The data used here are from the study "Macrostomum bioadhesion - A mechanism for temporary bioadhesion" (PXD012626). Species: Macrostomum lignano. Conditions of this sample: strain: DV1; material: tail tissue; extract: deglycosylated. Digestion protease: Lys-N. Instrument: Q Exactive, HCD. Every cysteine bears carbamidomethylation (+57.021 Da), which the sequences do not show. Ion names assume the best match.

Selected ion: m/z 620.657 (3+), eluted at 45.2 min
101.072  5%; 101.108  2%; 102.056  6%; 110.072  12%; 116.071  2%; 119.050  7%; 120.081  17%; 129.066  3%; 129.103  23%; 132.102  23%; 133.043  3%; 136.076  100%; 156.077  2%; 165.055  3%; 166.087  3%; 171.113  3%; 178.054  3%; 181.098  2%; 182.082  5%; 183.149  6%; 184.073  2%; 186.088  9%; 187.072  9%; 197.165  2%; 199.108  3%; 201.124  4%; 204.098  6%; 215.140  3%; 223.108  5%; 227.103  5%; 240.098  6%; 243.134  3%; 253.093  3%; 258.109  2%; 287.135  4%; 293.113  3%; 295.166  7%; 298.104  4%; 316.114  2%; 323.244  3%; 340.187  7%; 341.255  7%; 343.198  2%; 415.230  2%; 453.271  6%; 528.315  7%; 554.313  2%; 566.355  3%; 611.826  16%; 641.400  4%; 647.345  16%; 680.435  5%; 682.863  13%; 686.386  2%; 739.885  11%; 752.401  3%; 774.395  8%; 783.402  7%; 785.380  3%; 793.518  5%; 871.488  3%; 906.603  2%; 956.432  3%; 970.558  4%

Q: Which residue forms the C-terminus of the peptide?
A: Leucine or isoleucine, symbol L/I.

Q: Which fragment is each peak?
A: 132.102 is y1, 295.166 is y2, 415.230 is b4, 528.315 is b5, 641.400 is b6, 871.488 is b8, 970.558 is b9, 554.313 is b10²⁺, 611.826 is b11²⁺, 647.345 is b12²⁺, 682.863 is b13²⁺, 739.885 is b14²⁺, 783.402 is b15²⁺, 199.108 is b2-NH3, 774.395 is b15-H2O²⁺, 101.108 is a1, 186.088 is int. AN, 187.072 is int. DA, 215.140 is int. LT, 253.093 is int. HD, 258.109 is int. DAA, 287.135 is int. SQA, 101.072 is imm. Q, 102.056 is imm. E, 110.072 is imm. H, 136.076 is imm. Y

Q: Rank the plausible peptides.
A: KSQALLTEVHDAANSYL (99%)
Looks chimeric with: KIVPEILLEQG, charge 2, m/z 619.87; its peaks: 204.098 is y2, 341.255 is b3, 680.435 is b6, 793.518 is b7, 906.603 is b8